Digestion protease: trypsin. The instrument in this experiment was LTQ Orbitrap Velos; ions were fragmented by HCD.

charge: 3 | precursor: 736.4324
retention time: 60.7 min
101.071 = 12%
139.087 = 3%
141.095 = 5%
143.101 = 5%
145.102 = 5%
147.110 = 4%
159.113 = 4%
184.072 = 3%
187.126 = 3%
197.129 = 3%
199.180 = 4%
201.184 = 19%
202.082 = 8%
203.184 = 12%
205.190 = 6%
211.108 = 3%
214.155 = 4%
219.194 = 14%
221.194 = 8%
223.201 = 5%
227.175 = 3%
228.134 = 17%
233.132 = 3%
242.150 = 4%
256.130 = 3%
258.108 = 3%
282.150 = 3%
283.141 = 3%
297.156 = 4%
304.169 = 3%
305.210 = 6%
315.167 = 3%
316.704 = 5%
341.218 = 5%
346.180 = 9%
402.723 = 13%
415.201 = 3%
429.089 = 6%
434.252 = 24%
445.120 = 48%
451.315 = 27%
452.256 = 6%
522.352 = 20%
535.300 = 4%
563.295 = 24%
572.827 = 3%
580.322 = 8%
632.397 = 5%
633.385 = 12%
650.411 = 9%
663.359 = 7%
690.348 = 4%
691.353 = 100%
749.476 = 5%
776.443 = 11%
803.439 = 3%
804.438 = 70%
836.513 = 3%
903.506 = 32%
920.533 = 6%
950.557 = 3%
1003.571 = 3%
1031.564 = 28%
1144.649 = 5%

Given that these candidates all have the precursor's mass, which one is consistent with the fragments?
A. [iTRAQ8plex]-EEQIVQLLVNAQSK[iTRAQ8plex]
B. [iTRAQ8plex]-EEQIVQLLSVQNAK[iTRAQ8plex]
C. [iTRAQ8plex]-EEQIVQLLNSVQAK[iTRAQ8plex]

C ([iTRAQ8plex]-EEQIVQLLNSVQAK[iTRAQ8plex]).

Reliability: 99%
Assignments: 691.353 b3 | 804.438 b4 | 903.506 b5 | 1031.564 b6 | 451.315 y1 | 434.252 b1 | 563.295 b2 | 522.352 y2 | 228.134 VQ internal | 101.071 imm(Q) | 633.385 y3-NH3 | 776.443 a4 | 650.411 y3 | 202.082 NS internal | 663.359 a3 | 305.210 intact tag | 632.397 y3-H2O | 341.218 QIV internal | 1144.649 b7 | 749.476 y4 | 297.156 LNS-H2O internal | 242.150 QI internal | 214.155 QI-CO internal | 199.180 LL-CO internal | 535.300 a2 | 950.557 y6 | 184.072 NS-H2O internal | 315.167 LNS internal | 1003.571 a6 | 227.175 LL internal | 258.108 EQ internal | 836.513 y5